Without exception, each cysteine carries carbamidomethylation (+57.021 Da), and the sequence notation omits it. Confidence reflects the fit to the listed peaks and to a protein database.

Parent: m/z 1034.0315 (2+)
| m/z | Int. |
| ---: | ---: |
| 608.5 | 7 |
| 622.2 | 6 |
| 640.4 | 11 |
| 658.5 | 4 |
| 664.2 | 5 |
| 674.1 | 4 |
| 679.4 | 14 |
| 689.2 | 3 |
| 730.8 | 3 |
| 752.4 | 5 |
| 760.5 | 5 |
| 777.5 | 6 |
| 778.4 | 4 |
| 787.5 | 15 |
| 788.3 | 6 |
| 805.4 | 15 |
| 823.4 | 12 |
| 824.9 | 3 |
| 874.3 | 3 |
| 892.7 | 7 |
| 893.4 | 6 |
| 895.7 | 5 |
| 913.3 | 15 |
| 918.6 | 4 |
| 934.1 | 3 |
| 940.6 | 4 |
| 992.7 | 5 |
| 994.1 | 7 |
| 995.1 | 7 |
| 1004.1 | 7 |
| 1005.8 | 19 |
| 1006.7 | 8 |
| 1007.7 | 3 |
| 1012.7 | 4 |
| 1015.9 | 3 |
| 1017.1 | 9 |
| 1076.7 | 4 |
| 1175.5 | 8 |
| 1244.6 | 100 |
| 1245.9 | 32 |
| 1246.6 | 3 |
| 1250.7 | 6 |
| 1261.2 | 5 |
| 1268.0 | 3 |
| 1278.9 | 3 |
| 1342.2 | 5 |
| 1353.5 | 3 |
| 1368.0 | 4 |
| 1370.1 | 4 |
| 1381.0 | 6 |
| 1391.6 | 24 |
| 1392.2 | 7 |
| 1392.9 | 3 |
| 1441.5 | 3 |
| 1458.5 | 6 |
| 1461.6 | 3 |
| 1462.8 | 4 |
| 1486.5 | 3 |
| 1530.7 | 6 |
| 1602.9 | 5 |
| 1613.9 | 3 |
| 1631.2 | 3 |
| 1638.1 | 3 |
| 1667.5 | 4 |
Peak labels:
* 679.4 = y6
* 1005.8 = y9
* 1244.6 = y12
* 1391.6 = y13
* 1462.8 = y14
* 823.4 = b8
* 1175.5 = b12
* 1530.7 = b16
* 760.5 = y7-H2O
* 805.4 = b8-H2O
* 1613.9 = b17-H2O
* 1006.7 = y9 M+1
Possible peptides:
  LSTESSAFPAAINVAATFNR	almost certain
Precursor error: +2.5 ppm
Matched intensity: 43%
Cleavages seen: 7 of 19
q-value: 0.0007
Source protein: beta-glucosidase (M408DRAFT_18815, A0A0C3BQT7)
Order not fixed by the main ion series: L1-S6, P9-A11, N13-V14, T17-R20

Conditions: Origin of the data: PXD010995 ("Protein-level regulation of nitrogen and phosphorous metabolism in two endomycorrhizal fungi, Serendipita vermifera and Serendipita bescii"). The sample was prepared from Serendipita vermifera MAFF 305830. Sample details: method: 2D LC-MS/MS, LTQ Orbitrap. The peptides result from digestion with trypsin. Expect fragment mass errors of up to 0.5 m/z.